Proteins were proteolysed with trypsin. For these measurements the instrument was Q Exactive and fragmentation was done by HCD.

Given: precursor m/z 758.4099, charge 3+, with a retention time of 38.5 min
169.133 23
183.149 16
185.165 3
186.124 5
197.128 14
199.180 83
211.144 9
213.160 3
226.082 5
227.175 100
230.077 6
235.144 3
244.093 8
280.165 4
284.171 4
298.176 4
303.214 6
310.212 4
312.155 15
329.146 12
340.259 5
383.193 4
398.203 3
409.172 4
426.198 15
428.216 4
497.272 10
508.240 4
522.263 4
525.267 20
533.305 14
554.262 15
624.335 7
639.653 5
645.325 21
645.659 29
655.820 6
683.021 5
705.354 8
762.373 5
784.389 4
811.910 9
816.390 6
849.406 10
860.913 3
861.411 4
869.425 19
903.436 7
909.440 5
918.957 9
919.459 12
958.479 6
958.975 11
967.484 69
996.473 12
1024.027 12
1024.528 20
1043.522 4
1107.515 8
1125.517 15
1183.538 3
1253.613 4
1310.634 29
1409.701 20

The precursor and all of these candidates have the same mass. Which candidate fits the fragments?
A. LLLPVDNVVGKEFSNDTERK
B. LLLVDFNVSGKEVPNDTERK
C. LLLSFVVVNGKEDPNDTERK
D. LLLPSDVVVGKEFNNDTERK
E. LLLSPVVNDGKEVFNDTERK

Option A.

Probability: 99%
Fragment assignments: 303.214: y2, 533.305: y4, 762.373: y6, 849.406: y7, 996.473: y8, 1125.517: y9, 1253.613: y10, 1310.634: y11, 655.820: y11(2+), 1409.701: y12, 705.354: y12(2+), 811.910: y14(2+), 869.425: y15(2+), 918.957: y16(2+), 967.484: y17(2+), 645.325: y17(3+), 1024.027: y18(2+), 683.021: y18(3+), 227.175: b2, 340.259: b3, 1107.515: y9-18, 554.262: y9-18(2+), 860.913: y15-17(2+), 958.479: y17-18(2+), 958.975: y17-17(2+), 199.180: a2, 169.133: internal-PV-28, 183.149: internal-LP-28, 186.124: internal-GK, 197.128: internal-PV, 211.144: internal-LP, 230.077: internal-DN, 310.212: internal-LPV, 312.155: internal-PVD, 329.146: internal-VDN, 426.198: internal-PVDN, 428.216: internal-VDNV, 525.267: internal-PVDNV, 624.335: internal-PVDNVV, 645.659: y17(3+) 13C, 861.411: y15-17(2+) 13C, 919.459: y16(2+) 13C, 1024.528: y18(2+) 13C